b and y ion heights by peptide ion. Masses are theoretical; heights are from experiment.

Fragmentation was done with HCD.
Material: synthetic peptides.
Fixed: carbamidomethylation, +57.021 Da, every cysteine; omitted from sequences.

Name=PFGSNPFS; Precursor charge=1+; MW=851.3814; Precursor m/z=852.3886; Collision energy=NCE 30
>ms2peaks
245.128 0.58 = b2
253.118 0.15 = y2
302.150 0.32 = b3
350.171 1.00 = y3
389.182 0.30 = b4
464.214 0.18 = y4
503.225 0.76 = b5
600.278 0.14 = b6
608.267 0.03 = y6
747.346 0.08 = b7
755.336 0.07 = y7

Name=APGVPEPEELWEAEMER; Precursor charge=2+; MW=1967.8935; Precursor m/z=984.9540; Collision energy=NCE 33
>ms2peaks
169.097 0.19 = b2
175.119 0.11 = y1
226.119 0.74 = b3
304.162 0.01 = y2
325.187 0.61 = b4
422.240 0.02 = b5
435.202 0.09 = y3
551.282 0.08 = b6
564.245 0.06 = y4
635.282 0.18 = y5
709.816 0.38 = y11^2
764.324 0.16 = y6
774.338 0.01 = y12^2
822.864 0.17 = y13^2
872.398 0.04 = y14^2
949.435 0.05 = y16^2
950.404 0.24 = y7
1063.488 0.12 = y8
1192.530 0.11 = y9
1321.573 0.05 = y10
1418.626 0.54 = y11
1547.668 0.05 = y12
1644.721 1.00 = y13
1800.811 0.04 = y15

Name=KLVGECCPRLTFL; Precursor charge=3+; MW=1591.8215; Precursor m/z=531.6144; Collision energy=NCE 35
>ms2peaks
132.102 1.00 = y1
242.186 0.14 = b2
279.170 0.26 = y2
341.255 0.23 = b3
344.178 0.03 = b6^2
398.276 0.04 = b4
527.319 0.14 = b5
550.771 0.22 = b9^2
607.313 0.18 = b10^2
657.836 0.80 = b11^2
687.349 0.10 = b6
731.371 0.33 = b12^2
746.456 0.33 = y6
847.380 0.03 = b7
906.487 0.05 = y7
944.433 0.03 = b8
1314.666 0.02 = b11

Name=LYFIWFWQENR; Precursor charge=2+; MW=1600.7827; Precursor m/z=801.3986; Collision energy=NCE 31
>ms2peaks
175.119 0.07 = y1
277.155 0.68 = b2
289.162 0.08 = y2
418.204 0.07 = y3
424.223 0.41 = b3
533.249 0.03 = y7^2
537.307 0.03 = b4
546.263 0.14 = y4
723.386 0.04 = b5
732.342 0.40 = y5
879.411 0.58 = y6
1065.490 1.00 = y7
1178.574 0.28 = y8
1325.643 0.28 = y9
1488.706 0.03 = y10

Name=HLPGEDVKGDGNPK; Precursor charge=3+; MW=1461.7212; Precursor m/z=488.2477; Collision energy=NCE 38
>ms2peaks
147.113 0.20 = y1
244.166 0.66 = y2
251.150 1.00 = b2
358.190 0.16 = y7^2
405.224 0.02 = b4
407.725 0.02 = y8^2
415.230 0.19 = y4
465.238 0.02 = y9^2
529.759 0.01 = y10^2
530.257 0.06 = y5
534.267 0.05 = b5
558.270 0.09 = y11^2
587.278 0.58 = y6
606.796 0.28 = y12^2
649.294 0.14 = b6
663.338 0.05 = y13^2
715.373 0.23 = y7
748.362 0.04 = b7
814.442 0.06 = y8
929.469 0.05 = y9
1115.533 0.09 = y11

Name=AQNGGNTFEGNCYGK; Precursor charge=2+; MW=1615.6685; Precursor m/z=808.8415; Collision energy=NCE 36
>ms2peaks
147.113 0.11 = y1
200.103 0.85 = b2
204.134 0.63 = y2
367.198 0.45 = y3
527.228 0.53 = y4
641.271 0.23 = y5
698.293 1.00 = y6
827.335 0.71 = y7
974.404 0.50 = y8
1075.451 0.29 = y9
1189.494 0.10 = y10
1246.516 0.10 = y11
1303.537 0.12 = y12
1417.580 0.16 = y13

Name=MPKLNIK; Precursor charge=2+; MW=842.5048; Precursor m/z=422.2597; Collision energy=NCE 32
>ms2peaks
147.113 0.21 = y1
229.101 0.02 = b2
260.197 0.08 = y2
308.213 0.05 = y5^2
356.739 1.00 = y6^2
374.240 0.19 = y3
470.280 0.04 = b4
487.324 0.51 = y4
584.323 0.05 = b5
615.419 0.48 = y5
697.407 0.03 = b6
712.472 0.88 = y6

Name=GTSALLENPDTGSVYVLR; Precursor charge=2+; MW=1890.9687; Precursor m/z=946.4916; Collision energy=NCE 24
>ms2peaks
175.119 0.05 = y1
288.203 0.07 = y2
317.146 0.08 = b4
387.271 0.06 = y3
430.230 0.17 = b5
543.314 0.13 = b6
550.335 0.10 = y4
553.796 0.02 = y10^2
610.817 0.01 = y11^2
649.403 0.03 = y5
672.356 0.14 = b7
731.880 0.04 = y13^2
736.435 0.03 = y6
786.399 0.13 = b8
788.422 0.04 = y14^2
793.457 0.07 = y7
867.457 0.01 = y16^2
883.452 0.02 = b9
894.504 0.07 = y8
998.479 0.01 = b10
1009.531 0.04 = y9
1099.527 0.03 = b11
1106.584 1.00 = y10
1220.627 0.49 = y11
1342.649 0.01 = b14
1349.670 0.40 = y12
1462.754 0.21 = y13
1575.838 0.03 = y14
1604.780 0.02 = b16

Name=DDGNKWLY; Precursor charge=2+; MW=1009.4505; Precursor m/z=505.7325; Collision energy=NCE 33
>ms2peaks
182.081 1.00 = y1
231.061 0.26 = b2
288.083 0.05 = b3
295.165 0.12 = y2
358.654 0.03 = b6^2
402.126 0.14 = b4
415.196 0.03 = b7^2
481.245 0.01 = y3
530.221 0.20 = b5
609.340 0.05 = y4
716.300 0.52 = b6
723.382 0.01 = y5
780.404 0.06 = y6
829.384 0.20 = b7